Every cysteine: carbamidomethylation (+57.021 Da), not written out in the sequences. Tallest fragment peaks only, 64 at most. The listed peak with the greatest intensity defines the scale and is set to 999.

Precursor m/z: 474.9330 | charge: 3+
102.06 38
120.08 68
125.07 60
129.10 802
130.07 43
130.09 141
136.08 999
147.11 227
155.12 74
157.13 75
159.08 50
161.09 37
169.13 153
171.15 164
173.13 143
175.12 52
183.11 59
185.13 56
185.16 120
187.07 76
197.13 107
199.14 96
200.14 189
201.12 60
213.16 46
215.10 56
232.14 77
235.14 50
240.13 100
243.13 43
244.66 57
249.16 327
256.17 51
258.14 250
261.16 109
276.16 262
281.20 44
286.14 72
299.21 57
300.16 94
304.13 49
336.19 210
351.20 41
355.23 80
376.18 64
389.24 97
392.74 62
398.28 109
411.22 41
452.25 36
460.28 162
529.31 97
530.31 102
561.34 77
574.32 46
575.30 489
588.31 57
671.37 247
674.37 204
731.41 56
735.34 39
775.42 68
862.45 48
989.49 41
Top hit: AKVVYSTVDAIEK, confident
PTMs: none; Formula: C64H107N15O21; Monoisotopic mass: 1421.7766 Da; Matched intensity: 67%; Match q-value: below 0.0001; From protein: Alanine dehydrogenase (aladh, B6ENN0); Protein positions: 215-227; Species: Aliivibrio salmonicida; Precursor neutral mass: 1421.777 Da; Order not fixed by the main ion series: A1-K2
Ion assignments:
y1 147.11
y2 276.16
y3 389.24
y4 460.28
y5 575.30
y6 674.37
y7 775.42
y8 862.45
b2 200.14
b3 299.21
b4 398.28
b5 561.34
b11^2 574.32
y1-18 129.10
y1-17 130.09
y2-18 258.14
b2-17 183.11
b3-18 281.20
b7-18 731.41
AI-28 internal 157.13
DA-28 internal 159.08
VV-28 internal 171.15
TV-28 internal 173.13
AI internal 185.13
DA internal 187.07
VV internal 199.14
TV internal 201.12
VD internal 215.10
IE internal 243.13
VDA internal 286.14
DAI internal 300.16
E immonium 102.06
Y immonium 136.08

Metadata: This sample is of Aliivibrio salmonicida LFI1238 origin. Protease used: trypsin. Setup: Q Exactive, HCD.